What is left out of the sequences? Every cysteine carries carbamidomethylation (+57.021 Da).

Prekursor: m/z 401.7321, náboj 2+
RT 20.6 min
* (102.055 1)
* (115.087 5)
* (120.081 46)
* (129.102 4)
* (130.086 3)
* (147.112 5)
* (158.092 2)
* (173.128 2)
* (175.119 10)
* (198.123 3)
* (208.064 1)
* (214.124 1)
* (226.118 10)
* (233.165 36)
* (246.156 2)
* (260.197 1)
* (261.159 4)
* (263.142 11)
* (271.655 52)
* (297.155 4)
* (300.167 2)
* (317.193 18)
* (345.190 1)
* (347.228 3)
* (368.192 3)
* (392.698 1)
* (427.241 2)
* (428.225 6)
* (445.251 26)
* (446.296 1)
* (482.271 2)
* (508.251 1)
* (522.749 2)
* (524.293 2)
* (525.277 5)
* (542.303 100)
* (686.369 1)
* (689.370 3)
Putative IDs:
1. LFPQAAR - very high
Molecular formula: C37H59N11O9 | Theoretical neutral mass: 801.4497 Da | Bond coverage: 6 of 6 | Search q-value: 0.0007 | Protein: ABC-type organic anion transporter ABCA8 (ABCA8, O94911) | Protein positions: 1535-1541 | Protein's organism: Homo sapiens
Labelled peaks:
F immonium: 120.08
y1-NH3: 158.09
y1: 175.12
int(PQ-CO): 198.12
int(PQ): 226.12
a2: 233.17
y2: 246.16
b2: 261.16
y5-NH3²⁺: 263.14
y5²⁺: 271.66
int(PQA): 297.16
y3-NH3: 300.17
y3: 317.19
y6²⁺: 345.19
int(PQAA): 368.19
y4-H2O: 427.24
y4-NH3: 428.23
y4: 445.25
y5-NH3: 525.28
y5: 542.30
y6: 689.37

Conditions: In terms of species, the sample is from Homo sapiens. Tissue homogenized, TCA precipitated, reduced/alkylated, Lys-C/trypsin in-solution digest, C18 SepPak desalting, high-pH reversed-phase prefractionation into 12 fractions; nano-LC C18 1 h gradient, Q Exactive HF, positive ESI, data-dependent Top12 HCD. Sample details: material: right atrium biopsy; clinical group: mitral valve regurgitation; fraction: 12. Proteins were cut into peptides with trypsin. Spectra were acquired by HCD fragmentation.